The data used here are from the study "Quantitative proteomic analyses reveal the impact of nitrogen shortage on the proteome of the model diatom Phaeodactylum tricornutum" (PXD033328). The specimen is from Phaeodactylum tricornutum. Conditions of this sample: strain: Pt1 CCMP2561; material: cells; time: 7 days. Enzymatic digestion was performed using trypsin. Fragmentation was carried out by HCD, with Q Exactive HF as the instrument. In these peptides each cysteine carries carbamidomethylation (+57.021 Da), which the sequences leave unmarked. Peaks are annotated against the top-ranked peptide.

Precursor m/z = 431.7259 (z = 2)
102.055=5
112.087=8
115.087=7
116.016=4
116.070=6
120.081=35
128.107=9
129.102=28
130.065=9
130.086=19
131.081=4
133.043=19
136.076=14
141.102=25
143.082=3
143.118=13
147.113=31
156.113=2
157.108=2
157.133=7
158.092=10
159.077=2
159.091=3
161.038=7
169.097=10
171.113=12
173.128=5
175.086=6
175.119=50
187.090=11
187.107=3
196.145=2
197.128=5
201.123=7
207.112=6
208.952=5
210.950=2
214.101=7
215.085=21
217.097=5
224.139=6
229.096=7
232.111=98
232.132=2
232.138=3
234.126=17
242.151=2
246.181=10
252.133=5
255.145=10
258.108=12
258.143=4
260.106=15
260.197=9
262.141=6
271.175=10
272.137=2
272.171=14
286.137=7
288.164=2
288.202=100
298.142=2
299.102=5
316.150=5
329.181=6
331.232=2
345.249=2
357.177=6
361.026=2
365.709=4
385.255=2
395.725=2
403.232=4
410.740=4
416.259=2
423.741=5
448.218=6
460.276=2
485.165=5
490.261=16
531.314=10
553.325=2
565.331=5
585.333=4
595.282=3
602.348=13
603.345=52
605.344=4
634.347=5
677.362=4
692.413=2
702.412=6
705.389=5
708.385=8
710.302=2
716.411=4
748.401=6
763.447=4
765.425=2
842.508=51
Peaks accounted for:
- y_1, 175.119
- y_2, 288.202
- y_3, 403.232
- y_4, 490.261
- y_5, 603.345
- y_6, 702.412
- b_2, 260.106
- y_1-18, 157.108
- y_1-17, 158.092
- y_2-17, 271.175
- y_5-18, 585.333
- a_1, 133.043
- a_2, 232.111
- internal-ISD-18, 298.142
- internal-ISD, 316.150
- immonium R-17, 112.087
Shortlist: {"CVISDLR": "99%"}
Mods: only the fixed ones | Precursor error: -0.7 ppm | Explained intensity: 38% | Backbone bonds with an ion: 6 of 6 | Source protein: Argininosuccinate synthase (PTTT1_LOCUS7083, A0A8J9SPG7) | Protein positions: 61-67 | Taxon: Phaeodactylum tricornutum | Stretches of unproven order: none